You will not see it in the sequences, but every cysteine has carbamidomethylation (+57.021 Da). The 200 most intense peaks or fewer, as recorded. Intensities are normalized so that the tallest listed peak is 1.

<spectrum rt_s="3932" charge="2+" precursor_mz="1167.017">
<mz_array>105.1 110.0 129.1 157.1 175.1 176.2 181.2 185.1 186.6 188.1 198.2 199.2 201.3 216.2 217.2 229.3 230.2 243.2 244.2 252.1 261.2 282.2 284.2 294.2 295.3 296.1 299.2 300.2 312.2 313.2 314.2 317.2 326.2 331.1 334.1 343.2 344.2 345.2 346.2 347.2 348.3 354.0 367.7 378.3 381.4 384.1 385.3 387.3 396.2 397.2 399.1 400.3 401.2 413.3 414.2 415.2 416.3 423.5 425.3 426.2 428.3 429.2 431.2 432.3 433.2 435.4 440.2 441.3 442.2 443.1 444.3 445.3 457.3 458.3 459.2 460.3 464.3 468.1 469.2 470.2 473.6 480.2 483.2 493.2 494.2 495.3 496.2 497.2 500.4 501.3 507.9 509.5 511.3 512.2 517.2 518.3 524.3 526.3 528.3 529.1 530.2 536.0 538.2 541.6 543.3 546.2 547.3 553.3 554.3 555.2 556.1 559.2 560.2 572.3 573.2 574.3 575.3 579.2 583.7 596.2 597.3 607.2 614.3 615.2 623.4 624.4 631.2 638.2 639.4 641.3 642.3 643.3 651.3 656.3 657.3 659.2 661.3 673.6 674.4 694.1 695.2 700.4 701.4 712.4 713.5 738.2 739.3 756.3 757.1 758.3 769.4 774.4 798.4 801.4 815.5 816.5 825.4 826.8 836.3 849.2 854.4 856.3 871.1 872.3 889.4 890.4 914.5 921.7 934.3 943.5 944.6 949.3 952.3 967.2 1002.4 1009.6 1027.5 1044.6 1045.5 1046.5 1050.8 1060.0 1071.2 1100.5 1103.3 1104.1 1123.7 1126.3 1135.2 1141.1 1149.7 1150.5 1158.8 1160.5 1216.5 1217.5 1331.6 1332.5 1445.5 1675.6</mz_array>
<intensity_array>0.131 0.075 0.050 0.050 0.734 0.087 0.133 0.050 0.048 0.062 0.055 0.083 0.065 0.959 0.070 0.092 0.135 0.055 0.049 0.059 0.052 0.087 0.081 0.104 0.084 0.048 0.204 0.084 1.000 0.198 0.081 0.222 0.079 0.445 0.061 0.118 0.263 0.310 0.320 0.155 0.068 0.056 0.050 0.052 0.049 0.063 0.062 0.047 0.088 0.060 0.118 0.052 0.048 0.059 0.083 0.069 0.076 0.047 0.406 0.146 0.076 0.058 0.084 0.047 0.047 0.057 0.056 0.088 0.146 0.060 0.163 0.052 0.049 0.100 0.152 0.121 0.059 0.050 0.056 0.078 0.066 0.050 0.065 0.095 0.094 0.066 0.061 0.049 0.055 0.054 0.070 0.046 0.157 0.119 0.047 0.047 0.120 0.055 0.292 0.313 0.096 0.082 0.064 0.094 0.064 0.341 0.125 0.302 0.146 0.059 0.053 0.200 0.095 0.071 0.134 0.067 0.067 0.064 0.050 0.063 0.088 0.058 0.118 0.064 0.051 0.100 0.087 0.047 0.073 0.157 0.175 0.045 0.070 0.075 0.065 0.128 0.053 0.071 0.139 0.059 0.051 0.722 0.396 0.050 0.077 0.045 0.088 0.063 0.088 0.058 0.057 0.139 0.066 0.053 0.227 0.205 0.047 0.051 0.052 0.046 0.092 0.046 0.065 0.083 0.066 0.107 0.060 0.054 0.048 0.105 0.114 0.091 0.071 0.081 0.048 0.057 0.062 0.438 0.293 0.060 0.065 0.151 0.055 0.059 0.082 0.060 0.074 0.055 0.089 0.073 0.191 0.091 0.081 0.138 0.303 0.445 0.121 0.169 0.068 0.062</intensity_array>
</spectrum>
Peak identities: 175.1 y1 +R, 312.2 y2 +H, 425.3 y3 +I, 553.3 y4 +Q, 700.4 y5 +F, 815.5 y6 +D, 943.5 y7 +Q, 1044.6 y8 +T, 1216.5 y10 +GD, 1331.6 y11 +D, 216.2 b2 +SQ, 317.2 b3 +T, 431.2 b4 +N, 546.2 b5 +D, 659.2 b6 +L, 774.4 b7 +D, 889.4 b8 +D, 1002.4 b9 +L, 294.2 y2-H2O, 1027.5 y8-NH3, 198.2 b2-H2O, 199.2 b2-NH3, 299.2 b3-H2O, 414.2 b4-NH3, 528.3 b5-H2O, 529.1 b5-NH3, 641.3 b6-H2O, 642.3 b6-NH3, 756.3 b7-H2O, 872.3 b8-NH3, 1100.5 b10-NH3, 188.1 a2, 110.0 immonium H, 426.2 y3 iso1, 530.2 b5-NH3 iso1, 547.3 b5 iso1, 554.3 y4 iso1, 643.3 b6-NH3 iso1, 701.4 y5 iso1, 1045.5 y8 iso1
Best hit: SQTNDLDDLDGDTQDFQIHR
Reliability: confident
Mods: none
Formula: C95H145N29O40
Calculated mass: 2332.0204 Da
Intensity explained: 41%
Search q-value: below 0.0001
Measured neutral mass: 2332.019 Da

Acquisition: Sample details: organism: Salmonella enterica serovar Typhimurium; material: cells; medium: M9CA medium with glucose. Proteolysis was carried out with trypsin. The instrument used was Orbitrap Fusion Lumos. MS2 resolution: low (0.5 m/z tolerance).